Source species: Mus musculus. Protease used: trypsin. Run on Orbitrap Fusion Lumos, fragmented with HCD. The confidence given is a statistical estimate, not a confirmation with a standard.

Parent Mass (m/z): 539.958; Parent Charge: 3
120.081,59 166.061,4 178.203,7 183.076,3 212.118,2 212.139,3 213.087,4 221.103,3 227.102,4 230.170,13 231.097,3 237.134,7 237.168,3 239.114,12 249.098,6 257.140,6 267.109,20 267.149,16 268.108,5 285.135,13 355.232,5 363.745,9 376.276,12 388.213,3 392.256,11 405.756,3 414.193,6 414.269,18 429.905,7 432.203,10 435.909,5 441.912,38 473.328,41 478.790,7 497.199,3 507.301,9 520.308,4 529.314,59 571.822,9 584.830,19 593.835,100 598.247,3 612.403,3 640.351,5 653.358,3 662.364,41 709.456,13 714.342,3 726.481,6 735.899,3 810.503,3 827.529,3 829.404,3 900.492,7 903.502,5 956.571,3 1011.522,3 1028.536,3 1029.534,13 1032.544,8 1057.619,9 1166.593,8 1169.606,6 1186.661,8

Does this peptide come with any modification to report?
Affirmative: a TMT 6/10/11-plex tag on K11.

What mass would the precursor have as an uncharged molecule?
1616.852 Da, the result of (m/z minus 1.00728) times 3.

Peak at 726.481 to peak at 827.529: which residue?
The two peaks differ by 101.048; this matches threonine (T), residue mass 101.048.

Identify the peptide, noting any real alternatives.
FFHETETPRPK[TMT6plex]
Posterior probability: 99%

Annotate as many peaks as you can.
- y1, 376.28
- y2, 473.33
- y2^2+, 237.17
- y4, 726.48
- y4^2+, 363.75
- y5, 827.53
- y5^2+, 414.27
- y6, 956.57
- y6^2+, 478.79
- y7, 1057.62
- y7^2+, 529.31
- y8, 1186.66
- y8^2+, 593.84
- y9^2+, 662.36
- y9^3+, 441.91
- y10^2+, 735.90
- b3, 432.20
- y3-NH3, 612.40
- y4-NH3, 709.46
- y4-NH3^2+, 355.23
- y5-NH3, 810.50
- y5-NH3^2+, 405.76
- y7-H2O^2+, 520.31
- y8-H2O^2+, 584.83
- y9-H2O^2+, 653.36
- b3-H2O, 414.19
- a2, 267.15
- int ET-H2O, 213.09
- int ET, 231.10
- int HE-CO, 239.11
- int HE-H2O, 249.10
- int FH-CO, 257.14
- int HE, 267.11
- int FH, 285.14
- int HETE, 497.20
- immonium F, 120.08
- tag ion, 230.17